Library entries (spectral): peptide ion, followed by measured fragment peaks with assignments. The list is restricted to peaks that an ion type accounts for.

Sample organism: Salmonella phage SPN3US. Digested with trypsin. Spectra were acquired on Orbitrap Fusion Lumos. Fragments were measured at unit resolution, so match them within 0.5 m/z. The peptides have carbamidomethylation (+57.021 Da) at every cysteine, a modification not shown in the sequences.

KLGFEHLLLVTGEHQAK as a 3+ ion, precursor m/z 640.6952
120.2 42 F immonium
147.1 32 y1
224.2 19 b2-H2O
356.6 43 b6++
413.3 70 b7++
469.9 55 b8++
483.2 30 y4
526.4 35 b9++
575.2 21 b5
669.3 40 y6
712.3 100 b6
770.3 64 y7
825.4 25 b7
869.4 39 y8
938.4 26 b8
982.5 37 y9
1095.5 19 y10
Confidence: almost certain

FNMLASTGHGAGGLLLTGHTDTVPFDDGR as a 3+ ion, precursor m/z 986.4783
110.2 39 H immonium
120.1 34 F immonium
175.2 23 y1
232.1 82 y2
262.1 97 b2
347.1 50 y3
393.2 67 b3
394.2 15 b3 isotope
506.3 20 b4
577.2 12 b5
630.4 41 y11++
706.3 100 y6
707.2 36 y6 isotope
709.4 14 y13++
805.3 16 y7 or b8-NH3
906.4 40 y8
980.7 30 prec-H2O+++
1021.4 26 y9
1022.4 16 y9 isotope
1026.6 13 b21++
1097.1 20 y22++
1122.4 38 y10
1123.5 18 y10 isotope
1147.6 14 y23++
1227.1 16 y25++
Confidence: almost certain